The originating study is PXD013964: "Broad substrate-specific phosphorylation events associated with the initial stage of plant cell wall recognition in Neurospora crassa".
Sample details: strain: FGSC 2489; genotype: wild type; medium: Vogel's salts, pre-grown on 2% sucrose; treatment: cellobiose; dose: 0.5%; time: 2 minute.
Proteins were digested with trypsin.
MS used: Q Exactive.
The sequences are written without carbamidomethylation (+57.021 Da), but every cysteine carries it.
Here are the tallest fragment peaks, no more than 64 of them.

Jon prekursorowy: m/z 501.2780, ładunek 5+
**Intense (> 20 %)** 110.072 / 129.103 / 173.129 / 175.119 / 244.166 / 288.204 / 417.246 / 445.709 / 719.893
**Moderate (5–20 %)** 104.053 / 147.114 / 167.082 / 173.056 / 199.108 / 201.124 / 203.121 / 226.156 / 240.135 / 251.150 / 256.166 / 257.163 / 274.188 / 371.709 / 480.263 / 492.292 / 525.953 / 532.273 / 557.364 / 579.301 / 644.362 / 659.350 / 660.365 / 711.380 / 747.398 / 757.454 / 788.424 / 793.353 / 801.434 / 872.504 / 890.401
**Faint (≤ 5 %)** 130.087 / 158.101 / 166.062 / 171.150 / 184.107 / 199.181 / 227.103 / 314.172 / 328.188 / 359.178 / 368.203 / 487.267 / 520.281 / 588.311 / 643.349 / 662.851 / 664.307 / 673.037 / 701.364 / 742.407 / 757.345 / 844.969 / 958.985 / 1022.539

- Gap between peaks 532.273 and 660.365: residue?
  Gap of 128.092 observed, consistent with residue mass 128.095 for lysine (K).

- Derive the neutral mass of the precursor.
  Mass (neutral) 2501.354 Da, computed as (m/z − 1.00728) × 5.

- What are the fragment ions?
  - 104.053: M immonium
- 110.072: H immonium
- 173.129: int IS-CO
- 175.119: y1
- 201.124: int IS
- 240.135: b2-NH3
- 251.150: int LH
- 257.163: b2
- 288.204: y2
- 314.172: int VVD
- 328.188: int VDI
- 359.178: int QMV
- 368.203: int PNR
- 417.246: y3
- 480.263: y12^3+
- 487.267: b4
- 525.953: y13^3+
- 532.273: y4
- 579.301: int PNRPN
- 643.349: y5-NH3
- 660.365: y5
- 662.851: y11-NH3^2+
- 701.364: b6
- 711.380: y12-NH3^2+
- 719.893: y12^2+
- 747.398: y6
- 788.424: y13^2+
- 844.969: y14^2+

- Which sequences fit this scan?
  KQMVVDILHPNRPNISKDELR
Estimated probability: 99%

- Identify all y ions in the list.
  y1, y2, y3, y4, y5, y6, y12, y13 and y14.

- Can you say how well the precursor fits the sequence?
  The calculated m/z is 501.2780, so the error is 0.0 ppm.

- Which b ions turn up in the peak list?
  b2, b4 and b6.

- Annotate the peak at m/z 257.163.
  The ion at m/z 257.163 is b2, corresponding to the first 2 residues (KQ), charge 1+.